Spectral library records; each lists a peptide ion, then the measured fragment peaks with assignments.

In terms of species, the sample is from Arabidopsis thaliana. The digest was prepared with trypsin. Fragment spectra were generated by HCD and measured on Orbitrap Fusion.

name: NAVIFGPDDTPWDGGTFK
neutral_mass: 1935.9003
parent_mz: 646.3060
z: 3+
ions:
  120.08: 14  # immonium F
  129.10: 9  # y1-H2O
  141.07: 6
  147.11: 9  # y1
  158.09: 29  # a2
  159.09: 7  # immonium W
  181.62: 18
  185.16: 7  # internal-VI-CO
  186.09: 38  # b2
  213.09: 13  # internal-PD
  213.16: 6  # internal-VI
  226.12: 8
  233.16: 9
  256.14: 10  # internal-PW-CO
  257.16: 13  # a3
  267.15: 5  # b3-H2O
  268.13: 10  # b3-NH3
  270.11: 5  # internal-GPD
  284.14: 5  # internal-PW
  285.16: 82  # b3
  288.23: 7
  294.18: 8  # y2
  328.11: 21  # internal-PDD
  385.14: 19  # internal-GPDD
  385.19: 5  # internal-TPW
  398.24: 13  # b4
  399.16: 6  # internal-PWD
  401.31: 6
  417.18: 6  # internal-FGPD
  429.16: 7  # internal-PDDT
  454.22: 54  # y8++
  468.17: 8
  477.26: 5
  478.93: 7
  486.18: 13
  509.27: 28  # y5
  532.21: 12
  545.31: 6  # b5
  564.30: 5
  576.81: 6
  620.37: 6
  621.40: 13
  624.30: 37  # y6
  633.34: 7
  633.83: 10
  659.78: 5  # y12-NH3++
  661.83: 5
  668.29: 7  # y12++
  668.80: 8  # y12++ isotope
  674.84: 9
  675.34: 14
  683.86: 7
  684.35: 7
  688.30: 8
  695.34: 9
  797.91: 5
  810.38: 38  # y7
  889.42: 7  # y8-H2O
  907.43: 100  # y8
  1008.48: 10  # y9
  1009.47: 6
  1124.51: 6
  1238.54: 7  # y11
  1393.60: 6
Reliability: confident